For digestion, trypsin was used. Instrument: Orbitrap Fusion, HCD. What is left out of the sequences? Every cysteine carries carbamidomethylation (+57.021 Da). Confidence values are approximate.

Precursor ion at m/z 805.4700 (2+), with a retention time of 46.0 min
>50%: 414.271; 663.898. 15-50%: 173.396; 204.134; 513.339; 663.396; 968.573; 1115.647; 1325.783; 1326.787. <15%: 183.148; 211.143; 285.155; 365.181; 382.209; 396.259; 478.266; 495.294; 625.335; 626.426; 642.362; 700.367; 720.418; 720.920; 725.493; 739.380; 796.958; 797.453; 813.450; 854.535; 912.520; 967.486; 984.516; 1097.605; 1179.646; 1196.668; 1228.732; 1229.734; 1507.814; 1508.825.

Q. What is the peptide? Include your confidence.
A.
  LGNPLFNEVIVPIGK: almost certain

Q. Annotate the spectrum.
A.
414.271 → y4
663.898 → y12^2 M+1
663.396 → y12^2
1115.647 → y10
968.573 → y9
1326.787 → y12 M+1
1325.783 → y12
513.339 → y5
204.134 → y2
285.155 → b3
626.426 → y6
725.493 → y7
478.266 → b5-NH3
1196.668 → b11
797.453 → precursor-NH3^2 M+1
642.362 → b6
1097.605 → b10
984.516 → b9
854.535 → y8
625.335 → b6-NH3
1229.734 → y11 M+1
1179.646 → b11-NH3
382.209 → b4
720.920 → y13^2 M+1
720.418 → y13^2
183.148 → int(PL-CO)
1228.732 → y11
796.958 → precursor-NH3^2
495.294 → b5
365.181 → b4-NH3
211.143 → int(PL)
700.367 → int(PLFNEV)
396.259 → y4-H2O
967.486 → b9-NH3
739.380 → b7-NH3

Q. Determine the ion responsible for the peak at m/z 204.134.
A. m/z 204.134 = y2; the last 2 residues (GK), charge 1+.

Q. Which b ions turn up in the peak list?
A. b3, b4, b5, b6, b9, b10 and b11.

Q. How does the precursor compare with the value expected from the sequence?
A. Error +0.9 ppm vs. calculated m/z 805.4692.